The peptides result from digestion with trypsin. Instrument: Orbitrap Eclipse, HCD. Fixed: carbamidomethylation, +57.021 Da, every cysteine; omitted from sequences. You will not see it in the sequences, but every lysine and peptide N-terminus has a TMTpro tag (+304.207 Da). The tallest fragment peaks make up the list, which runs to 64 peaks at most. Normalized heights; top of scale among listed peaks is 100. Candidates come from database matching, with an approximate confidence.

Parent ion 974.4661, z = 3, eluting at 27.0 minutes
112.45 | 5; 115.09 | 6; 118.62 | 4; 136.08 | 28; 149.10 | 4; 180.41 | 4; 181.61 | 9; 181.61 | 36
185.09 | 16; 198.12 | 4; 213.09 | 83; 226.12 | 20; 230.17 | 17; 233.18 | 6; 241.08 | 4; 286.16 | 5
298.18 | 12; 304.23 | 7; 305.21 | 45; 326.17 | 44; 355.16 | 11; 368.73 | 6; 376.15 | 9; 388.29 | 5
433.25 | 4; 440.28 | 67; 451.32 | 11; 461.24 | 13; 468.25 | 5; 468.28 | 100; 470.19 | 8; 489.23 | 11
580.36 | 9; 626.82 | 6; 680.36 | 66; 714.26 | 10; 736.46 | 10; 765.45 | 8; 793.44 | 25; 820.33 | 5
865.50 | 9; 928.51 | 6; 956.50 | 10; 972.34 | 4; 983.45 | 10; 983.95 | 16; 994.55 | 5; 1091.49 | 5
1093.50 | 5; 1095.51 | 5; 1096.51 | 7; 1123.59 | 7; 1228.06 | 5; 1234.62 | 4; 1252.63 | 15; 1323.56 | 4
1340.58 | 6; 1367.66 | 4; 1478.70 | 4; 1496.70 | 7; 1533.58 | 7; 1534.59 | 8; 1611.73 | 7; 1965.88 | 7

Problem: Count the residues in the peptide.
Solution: Residues: 18.

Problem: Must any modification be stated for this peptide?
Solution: No, none.

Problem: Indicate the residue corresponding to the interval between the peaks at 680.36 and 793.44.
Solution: The gap comes to 113.08. The residue that fits is leucine or isoleucine (L/I), residue mass 113.08.

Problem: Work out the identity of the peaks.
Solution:
451.32: y1 +K
580.36: y2 +E
736.46: y3 +R
368.73: y3^2
865.50: y4 +E
433.25: y4^2
994.55: y5 +E
1123.59: y6 +E
1252.63: y7 +E
626.82: y7^2
1367.66: y8 +D
1496.70: y9 +E
1611.73: y10 +D
1965.88: y13 +PQE
983.45: y13^2
468.28: b1 +Y
680.36: b3 +PD
793.44: b4 +L
956.50: b5 +Y
1234.62: y7-18
1478.70: y9-18
440.28: a1
765.45: a4
928.51: a5
185.09: int. PD-28
198.12: int. PQ-28
213.09: int. PD
226.12: int. PQ
326.17: int. PDL
355.16: int. PQE
470.19: int. PQED
489.23: int. PDLY
714.26: int. PQEDED
136.08: imm Y
305.21: whole tag
983.95: y13^2 M+1

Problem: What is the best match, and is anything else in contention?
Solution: YPDLYPQEDEDEEEEREK (99%)

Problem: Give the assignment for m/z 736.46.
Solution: The peak at m/z 736.46 belongs to y3, i.e. the last 3 residues (REK), charge 1+.

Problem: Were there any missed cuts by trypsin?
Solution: 1: after R16.